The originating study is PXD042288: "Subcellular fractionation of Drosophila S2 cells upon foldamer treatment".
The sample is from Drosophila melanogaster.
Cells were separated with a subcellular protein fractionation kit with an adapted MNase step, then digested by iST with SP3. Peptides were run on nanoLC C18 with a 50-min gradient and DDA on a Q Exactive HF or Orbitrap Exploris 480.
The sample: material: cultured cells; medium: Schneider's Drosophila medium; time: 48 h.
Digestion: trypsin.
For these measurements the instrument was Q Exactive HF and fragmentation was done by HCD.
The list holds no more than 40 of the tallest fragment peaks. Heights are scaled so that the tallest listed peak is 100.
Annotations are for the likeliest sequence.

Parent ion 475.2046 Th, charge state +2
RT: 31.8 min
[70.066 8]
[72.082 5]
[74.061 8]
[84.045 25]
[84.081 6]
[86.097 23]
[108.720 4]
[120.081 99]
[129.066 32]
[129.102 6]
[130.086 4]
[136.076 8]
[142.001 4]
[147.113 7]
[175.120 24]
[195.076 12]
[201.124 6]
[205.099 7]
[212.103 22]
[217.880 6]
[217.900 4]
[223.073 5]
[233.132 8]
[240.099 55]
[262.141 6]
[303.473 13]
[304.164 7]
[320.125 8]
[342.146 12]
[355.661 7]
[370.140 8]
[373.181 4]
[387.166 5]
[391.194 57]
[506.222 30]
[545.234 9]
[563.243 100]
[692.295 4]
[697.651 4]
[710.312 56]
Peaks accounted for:
- a1, 84.045
- immonium F, 120.081
- y1, 175.120
- int(FG), 205.099
- a2, 212.103
- b2-NH3, 223.073
- b2, 240.099
- y2, 304.164
- int(FGD), 320.125
- y6^2+, 355.661
- b3-NH3, 370.140
- y3-H2O, 373.181
- b3, 387.166
- y3, 391.194
- y4, 506.222
- y5-H2O, 545.234
- y5, 563.243
- y6, 710.312
Candidate peptides:
1. [-17.0265]-QQFGDSER: very high, 99%
Mods: cyclisation to pyroglutamate on the N-terminus | Molecular formula: C39H56N12O16 | Precursor mass error: +1.0 ppm | Explained intensity: 74% | Cleavages seen: 6 of 7